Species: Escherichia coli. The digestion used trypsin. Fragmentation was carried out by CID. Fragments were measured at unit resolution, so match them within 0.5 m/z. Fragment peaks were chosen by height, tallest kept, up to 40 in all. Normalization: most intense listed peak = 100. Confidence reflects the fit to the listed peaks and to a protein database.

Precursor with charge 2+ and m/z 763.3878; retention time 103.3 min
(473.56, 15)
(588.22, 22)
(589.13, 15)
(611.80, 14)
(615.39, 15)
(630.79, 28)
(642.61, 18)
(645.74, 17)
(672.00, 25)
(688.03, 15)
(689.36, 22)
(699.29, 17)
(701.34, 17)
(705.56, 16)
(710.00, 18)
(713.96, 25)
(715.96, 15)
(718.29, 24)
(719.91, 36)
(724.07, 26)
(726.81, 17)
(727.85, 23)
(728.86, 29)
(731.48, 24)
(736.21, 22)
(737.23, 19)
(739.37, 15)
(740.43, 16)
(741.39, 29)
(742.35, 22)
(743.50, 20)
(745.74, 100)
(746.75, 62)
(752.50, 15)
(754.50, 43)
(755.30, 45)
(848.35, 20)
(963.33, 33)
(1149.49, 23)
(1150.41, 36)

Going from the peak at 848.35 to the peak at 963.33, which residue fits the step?
The residue mass of aspartate (D) is 115.03, which matches the gap of 114.98.

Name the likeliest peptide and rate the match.
FTQWDFIDLVNK 99%

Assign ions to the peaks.
588.22,y_5+
701.34,y_6+
848.35,y_7+
963.33,y_8+
1149.49,y_9+
754.50,p-H2O++
755.30,p-NH3++

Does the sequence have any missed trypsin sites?
Missed sites: 0.

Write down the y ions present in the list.
y5, y6, y7, y8 and y9.

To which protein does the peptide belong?
Ribosomal RNA dihydrouridine synthase (rdsA, P37631), residues 77 to 88.